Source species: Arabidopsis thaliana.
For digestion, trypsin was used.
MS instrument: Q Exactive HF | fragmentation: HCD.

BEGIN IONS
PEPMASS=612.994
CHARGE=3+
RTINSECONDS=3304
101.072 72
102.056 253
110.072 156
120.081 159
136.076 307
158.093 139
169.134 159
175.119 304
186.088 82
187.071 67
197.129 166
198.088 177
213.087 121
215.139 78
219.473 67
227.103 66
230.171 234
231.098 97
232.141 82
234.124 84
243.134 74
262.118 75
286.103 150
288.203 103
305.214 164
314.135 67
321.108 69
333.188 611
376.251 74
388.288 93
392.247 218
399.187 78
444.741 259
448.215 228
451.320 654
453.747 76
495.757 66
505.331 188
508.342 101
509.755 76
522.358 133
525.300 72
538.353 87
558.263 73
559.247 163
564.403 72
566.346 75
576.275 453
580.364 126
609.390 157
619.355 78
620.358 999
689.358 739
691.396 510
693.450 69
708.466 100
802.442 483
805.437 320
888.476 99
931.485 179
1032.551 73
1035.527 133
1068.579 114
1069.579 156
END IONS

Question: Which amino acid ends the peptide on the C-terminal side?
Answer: Residue: arginine (R).

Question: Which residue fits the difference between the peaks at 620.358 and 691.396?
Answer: The residue matching the gap of 71.038 is alanine (A), residue mass 71.037.

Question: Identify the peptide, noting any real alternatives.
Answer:
#1 [TMTpro]-SLDANTEIIQDTGR	very strong

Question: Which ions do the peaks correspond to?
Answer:
mz,ion
101.072,immonium Q
102.056,immonium E
158.093,y1-NH3
175.119,y1
186.088,internal AN
187.071,internal DA
213.087,internal TE-H2O
215.139,internal EI-CO
231.098,internal TE
232.141,y2
243.134,internal EI
305.214,tag ion
333.188,y3
392.247,b1
448.215,y4
505.331,b2
558.263,y5-H2O
559.247,y5-NH3
576.275,y5
620.358,b3
689.358,y6
691.396,b4
802.442,y7
805.437,b5
888.476,b6-H2O
931.485,y8
1035.527,b7

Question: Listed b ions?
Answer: b1, b2, b3, b4, b5 and b7.

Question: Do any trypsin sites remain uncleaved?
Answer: It has none.

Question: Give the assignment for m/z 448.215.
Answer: The peak at m/z 448.215 is the ion y4, which here means the last 4 residues (DTGR), charge 1+.

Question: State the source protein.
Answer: F3I6.21 protein (F3I6.21, O48694), residues 325 to 338; the same sequence is also encoded elsewhere (other genes: 3).